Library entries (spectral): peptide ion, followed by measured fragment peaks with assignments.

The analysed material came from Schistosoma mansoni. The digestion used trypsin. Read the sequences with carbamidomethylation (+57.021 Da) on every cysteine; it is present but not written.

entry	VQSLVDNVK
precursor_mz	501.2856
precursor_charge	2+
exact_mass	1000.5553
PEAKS
[70.066]=315
[72.081]=750 <immonium V>
[74.060]=108
[84.045]=125 <immonium Q-NH3>
[84.081]=184 <immonium K-NH3>
[86.097]=612 <immonium L/I>
[87.056]=46 <immonium N>
[88.039]=26 <immonium D>
[101.071]=166 <immonium Q>
[102.055]=71
[110.071]=166
[112.087]=32
[116.071]=28
[117.102]=216
[120.081]=138
[129.102]=205 <y1-H2O>
[131.082]=36
[136.076]=132
[143.118]=49
[147.113]=156 <y1>
[149.023]=59
[158.092]=48
[159.077]=49
[169.133]=36
[173.128]=84
[175.119]=251
[183.113]=42
[187.144]=1000
[194.081]=51
[200.139]=35 <a2>
[201.123]=134
[211.107]=104 <b2-NH3>
[215.139]=111
[217.133]=28
[228.134]=108 <b2>
[229.155]=53 <y2-NH3>
[230.077]=41
[246.180]=49 <y2>
[259.165]=94
[260.197]=27
[283.237]=61
[286.150]=43
[288.118]=68
[304.162]=21
[315.167]=21 <b3>
[329.145]=59 <VDN internal>
[360.225]=58 <y3>
[371.239]=31
[385.218]=35
[387.186]=57
[402.247]=42
[431.187]=30
[451.229]=25
[458.222]=34 <y4-NH3>
[475.250]=114 <y4>
[574.318]=69 <y5>
[605.344]=34
[630.356]=66
[687.401]=27 <y6>
[701.398]=67
[774.434]=112 <y7>
[788.425]=526
[790.417]=24
[884.481]=49 <y8-H2O>
P(correct): 99%

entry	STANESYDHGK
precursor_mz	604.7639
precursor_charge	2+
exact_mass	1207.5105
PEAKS
[84.081]=118 <immonium K-NH3>
[86.096]=30
[110.071]=131 <immonium H>
[116.071]=67
[126.055]=11
[129.102]=129 <y1-H2O>
[130.086]=16 <y1-NH3>
[143.081]=45
[145.096]=17
[147.113]=42 <y1>
[149.023]=1000
[158.093]=14
[161.092]=48 <a2>
[165.019]=12
[167.033]=31
[171.076]=89 <b2-H2O>
[175.119]=55
[184.105]=16
[186.086]=16
[189.087]=35 <b2>
[201.134]=10
[204.134]=16 <y2>
[205.086]=84
[223.096]=109
[223.153]=11
[242.113]=45 <b3-H2O>
[253.093]=14
[279.159]=25
[341.192]=62 <y3>
[365.194]=32
[456.224]=13 <y4>
[538.632]=13
[633.031]=14
[647.294]=13
[706.305]=28 <y6>
[855.170]=15
[1020.434]=18 <y9>
[1111.175]=18
P(correct): 99%